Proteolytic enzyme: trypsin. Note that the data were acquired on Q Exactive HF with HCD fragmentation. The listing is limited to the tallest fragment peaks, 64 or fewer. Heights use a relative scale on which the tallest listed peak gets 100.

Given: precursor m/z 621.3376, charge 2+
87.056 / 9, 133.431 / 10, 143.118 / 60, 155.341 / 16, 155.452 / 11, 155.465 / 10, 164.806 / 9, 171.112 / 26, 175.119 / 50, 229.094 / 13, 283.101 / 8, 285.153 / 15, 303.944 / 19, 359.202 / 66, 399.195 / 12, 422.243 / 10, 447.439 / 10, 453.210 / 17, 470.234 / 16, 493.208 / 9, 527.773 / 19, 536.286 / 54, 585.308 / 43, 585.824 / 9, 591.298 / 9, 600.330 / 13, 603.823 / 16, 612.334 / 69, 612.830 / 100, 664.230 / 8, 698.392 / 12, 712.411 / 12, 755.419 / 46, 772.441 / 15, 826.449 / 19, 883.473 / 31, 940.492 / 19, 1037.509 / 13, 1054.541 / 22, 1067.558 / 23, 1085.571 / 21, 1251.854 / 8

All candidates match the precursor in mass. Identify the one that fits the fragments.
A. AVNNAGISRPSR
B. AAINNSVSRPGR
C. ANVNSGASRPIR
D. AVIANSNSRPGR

Option A, AVNNAGISRPSR. Matched b and y fragment ions: 12 for A, 3 for B, 6 for C and 5 for D.

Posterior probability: 99%
Fragment assignments: imm. N at 87.056; a2 at 143.118; b2 at 171.112; y1 at 175.119; NN internal at 229.094; b3 at 285.153; y3 at 359.202; b4 at 399.195; y8(2+) at 422.243; b5-17 at 453.210; b5 at 470.234; y10-17(2+) at 527.773; y10(2+) at 536.286; y5-17 at 585.308; y11(2+) at 585.824; p-18(2+) at 612.334; p-17(2+) at 612.830; y6-17 at 698.392; y7-17 at 755.419; y7 at 772.441; y8-17 at 826.449; b9 at 883.473; y9-17 at 940.492; y10-17 at 1054.541; b11 at 1067.558